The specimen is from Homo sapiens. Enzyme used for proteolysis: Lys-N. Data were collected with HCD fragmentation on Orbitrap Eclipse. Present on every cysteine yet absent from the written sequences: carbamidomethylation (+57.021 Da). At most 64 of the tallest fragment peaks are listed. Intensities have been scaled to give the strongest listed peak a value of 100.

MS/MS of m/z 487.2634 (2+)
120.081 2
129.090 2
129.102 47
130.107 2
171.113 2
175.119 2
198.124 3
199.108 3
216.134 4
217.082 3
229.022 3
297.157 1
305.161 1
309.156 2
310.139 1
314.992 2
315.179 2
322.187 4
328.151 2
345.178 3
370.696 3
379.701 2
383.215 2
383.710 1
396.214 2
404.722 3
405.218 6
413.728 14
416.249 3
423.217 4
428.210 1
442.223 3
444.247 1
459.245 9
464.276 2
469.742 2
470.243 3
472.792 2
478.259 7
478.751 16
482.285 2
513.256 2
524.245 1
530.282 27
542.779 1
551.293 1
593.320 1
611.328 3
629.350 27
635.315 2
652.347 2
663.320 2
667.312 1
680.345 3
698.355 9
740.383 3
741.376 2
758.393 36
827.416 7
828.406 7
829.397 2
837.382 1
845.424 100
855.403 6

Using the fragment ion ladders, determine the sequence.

Neutral precursor mass: 972.512 Da, from m/z 487.2634 at charge 2+.

Here is the y series, read from the C-terminus and starting from water plus a proton (19.018):
y2 322.187: +303.169 = a gap that may be F + R (this step gives no order)
y3 459.245: +137.058 = H
y4 530.282: +71.037 = A
y5 629.350: +99.068 = V
y6 758.393: +129.043 = E
y7 845.424: +87.031 = S
Difference between MH+ and the last y ion: 128.10 = K

Starting from a proton (1.007), the b series reads from the N-terminus:
b2 216.134: +215.127 = a gap that may be K + S (this step gives no order)
b3 345.178: +129.044 = E
b4 444.247: +99.069 = V
b6 652.347: +208.100 = a gap that may be A + H (this step gives no order)
Spacing between the final b ion and MH+ minus water: 303.16 = a gap that may be F + R (this step gives no order)

Combined: KSEVAH[303.169]. These steps give only the mass of each gap.

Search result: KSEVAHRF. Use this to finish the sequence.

Gap 303.169 -> RF (303.170)
The whole peptide comes to 972.514 Da, against 972.512 measured.

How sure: 0.99
Identified fragments:
- y2, 322.187
- y3, 459.245
- y4, 530.282
- y5, 629.350
- y5++, 315.179
- y6, 758.393
- y6++, 379.701
- y7, 845.424
- y7++, 423.217
- b2, 216.134
- b3, 345.178
- b4, 444.247
- b6, 652.347
- b7++, 404.722
- y2-NH3, 305.161
- y3-NH3, 442.223
- y4-NH3, 513.256
- y6-H2O, 740.383
- y6-H2O++, 370.696
- y7-H2O, 827.416
- y7-NH3, 828.406
- b2-H2O, 198.124
- b2-NH3, 199.108
- b3-NH3, 328.151
- b6-NH3, 635.315
- b7-NH3++, 396.214
- a4, 416.249
- p-H2O++, 478.259
- p-NH3++, 478.751
- int(VA), 171.113
- int(SE), 217.082
- immonium F, 120.081